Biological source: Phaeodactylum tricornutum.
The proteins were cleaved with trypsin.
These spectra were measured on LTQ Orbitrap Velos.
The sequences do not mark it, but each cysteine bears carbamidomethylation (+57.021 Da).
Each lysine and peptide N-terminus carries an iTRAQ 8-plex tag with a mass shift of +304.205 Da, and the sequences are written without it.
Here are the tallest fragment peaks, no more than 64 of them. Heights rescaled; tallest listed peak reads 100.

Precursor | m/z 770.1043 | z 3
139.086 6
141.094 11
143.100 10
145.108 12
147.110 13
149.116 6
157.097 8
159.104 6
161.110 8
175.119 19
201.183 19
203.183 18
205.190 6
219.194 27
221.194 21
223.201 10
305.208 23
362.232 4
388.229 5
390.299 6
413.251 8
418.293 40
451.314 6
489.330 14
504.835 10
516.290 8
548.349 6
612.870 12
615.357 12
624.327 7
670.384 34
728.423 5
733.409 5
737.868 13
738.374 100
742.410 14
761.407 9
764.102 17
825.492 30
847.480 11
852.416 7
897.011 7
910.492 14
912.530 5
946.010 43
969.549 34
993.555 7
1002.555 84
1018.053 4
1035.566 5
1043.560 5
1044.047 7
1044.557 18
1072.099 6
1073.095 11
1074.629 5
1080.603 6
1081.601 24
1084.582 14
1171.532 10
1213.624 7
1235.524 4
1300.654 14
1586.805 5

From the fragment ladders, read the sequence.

From precursor m/z 770.1043 and charge 3+, the neutral mass comes to 2307.291 Da.

Beginning at water plus a proton (19.018), read the y ions from the C-terminus:
y1 175.119: +156.101 = R
y3 388.229: +213.110 = tentatively G + R, or N + V, order unknown
y4 516.290: +128.061 = Q
y5 615.357: +99.067 = V
y7 825.492: +210.135 = tentatively L/I + P, order unknown
y8 912.530: +87.038 = S
y9 969.549: +57.019 = G
y10 1084.582: +115.033 = D
y11 1213.624: +129.042 = E
y12 1300.654: +87.030 = S
End of the y ladder to MH+: 1007.64 = an open gap

Starting from a proton (1.007), the b series reads from the N-terminus:
b1 418.293: +417.286 = L/I with the terminal +304.21
b2 489.330: +71.037 = A

Between the cleavages of b 489.330 and y 1300.654, by the precursor mass: 519.32 = tentatively K(+304.21) + S, order unknown

So far the sequence reads LA[519.32 Da]SEDGS[210.135 Da]VQ[213.110 Da]R, with masses in place of the unread parts. Any L could be I.

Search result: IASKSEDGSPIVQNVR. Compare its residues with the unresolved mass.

Gap 519.32 -> SK[+304.2054] (519.332)
Gap 210.135 -> PI (210.137)
Gap 213.110 -> NV (213.111)
Its calculated mass is 2307.301 Da, and the precursor gives 2307.291.

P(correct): 0.99
Identified fragments: y1 175.119; y3 388.229; a1 390.299; y7++ 413.251; b1 418.293; b2 489.330; b4++ 504.835; y4 516.290; b5++ 548.349; b6++ 612.870; y5 615.357; b7++ 670.384; b9-H2O++ 733.409; b9++ 742.410; p-H2O+++ 764.102; y7 825.492; b11++ 847.480; b12++ 897.011; y14++ 910.492; y8 912.530; y15++ 946.010; y9 969.549; b14++ 1018.053; y10 1084.582; y11 1213.624; y12 1300.654